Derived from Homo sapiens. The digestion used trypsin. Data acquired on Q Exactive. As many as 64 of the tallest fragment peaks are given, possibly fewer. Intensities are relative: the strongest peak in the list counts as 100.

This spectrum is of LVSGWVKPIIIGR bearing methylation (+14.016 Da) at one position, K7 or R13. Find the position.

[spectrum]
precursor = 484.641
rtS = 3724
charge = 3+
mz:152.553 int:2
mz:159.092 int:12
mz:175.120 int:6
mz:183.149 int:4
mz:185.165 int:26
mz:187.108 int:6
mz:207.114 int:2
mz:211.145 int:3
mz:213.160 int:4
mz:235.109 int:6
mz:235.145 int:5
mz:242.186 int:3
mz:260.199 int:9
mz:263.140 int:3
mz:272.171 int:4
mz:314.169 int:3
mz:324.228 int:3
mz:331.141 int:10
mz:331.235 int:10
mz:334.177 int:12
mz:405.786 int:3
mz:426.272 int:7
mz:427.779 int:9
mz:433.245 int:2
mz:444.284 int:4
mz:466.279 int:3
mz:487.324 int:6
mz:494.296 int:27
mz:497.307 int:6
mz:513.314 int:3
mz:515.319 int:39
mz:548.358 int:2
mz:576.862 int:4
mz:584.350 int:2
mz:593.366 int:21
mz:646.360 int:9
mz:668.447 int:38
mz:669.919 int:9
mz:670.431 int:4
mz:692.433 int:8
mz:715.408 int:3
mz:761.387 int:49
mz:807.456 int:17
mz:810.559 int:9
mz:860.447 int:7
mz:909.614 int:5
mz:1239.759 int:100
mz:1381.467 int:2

The peptide is LVSGWVK[+14.0157]PIIIGR, with the modification on K7. The modification must be on K7, not on R13, to fit y1 at 175.120 and y6 at 668.447.

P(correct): 90%
What each peak is: immonium W 159.092 | y1 175.120 | int. PI-CO 183.149 | a2 185.165 | int. VS 187.108 | int. PI 211.145 | b2 213.160 | int. VK[+14.0157] 242.186 | int. PII 324.228 | int. SGW 331.141 | y7^2 405.786 | y9^2 548.358 | y10^2 576.862 | y6 668.447 | y12^2 669.919 | y7 810.559 | y11 1239.759